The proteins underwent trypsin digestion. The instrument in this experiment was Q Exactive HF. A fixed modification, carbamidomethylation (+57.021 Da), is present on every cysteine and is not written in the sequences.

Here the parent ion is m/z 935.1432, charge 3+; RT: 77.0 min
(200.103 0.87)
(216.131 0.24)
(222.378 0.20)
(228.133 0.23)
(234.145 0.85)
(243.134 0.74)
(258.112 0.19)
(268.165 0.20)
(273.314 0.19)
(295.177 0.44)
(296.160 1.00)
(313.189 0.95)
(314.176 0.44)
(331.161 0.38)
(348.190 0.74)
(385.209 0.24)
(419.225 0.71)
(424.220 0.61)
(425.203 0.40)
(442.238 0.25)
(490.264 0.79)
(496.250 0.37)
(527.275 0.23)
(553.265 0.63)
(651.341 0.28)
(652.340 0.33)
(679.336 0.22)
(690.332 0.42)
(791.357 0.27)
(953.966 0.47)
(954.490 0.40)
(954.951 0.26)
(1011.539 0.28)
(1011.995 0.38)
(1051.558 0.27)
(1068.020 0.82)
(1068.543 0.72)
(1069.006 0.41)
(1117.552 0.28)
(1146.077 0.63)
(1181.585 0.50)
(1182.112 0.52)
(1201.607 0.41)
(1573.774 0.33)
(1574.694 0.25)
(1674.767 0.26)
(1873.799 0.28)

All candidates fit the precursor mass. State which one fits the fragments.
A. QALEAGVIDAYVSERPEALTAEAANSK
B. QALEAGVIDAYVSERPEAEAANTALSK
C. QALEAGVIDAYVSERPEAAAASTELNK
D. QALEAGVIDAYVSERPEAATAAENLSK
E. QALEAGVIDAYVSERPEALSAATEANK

Answer: A
b and y ions that find a matching peak: 15 for A, 11 for B, 10 for C, 11 for D and 10 for E.

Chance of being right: 99%
Fragment assignments:
234.15	y2
348.19	y3
419.23	y4
490.26	y5
690.33	y7
1201.61	y12
1573.77	y15
953.97	y18^2+
1068.02	y20^2+
1117.55	y21^2+
1146.08	y22^2+
1181.59	y23^2+
200.10	b2
313.19	b3
442.24	b4
216.13	y2-H2O
331.16	y3-NH3
295.18	b3-H2O
296.16	b3-NH3
424.22	b4-H2O
425.20	b4-NH3
553.27	b6-NH3
651.34	b7-H2O
652.34	b7-NH3
228.13	AGV internal
243.13	LE internal
385.21	ALEA internal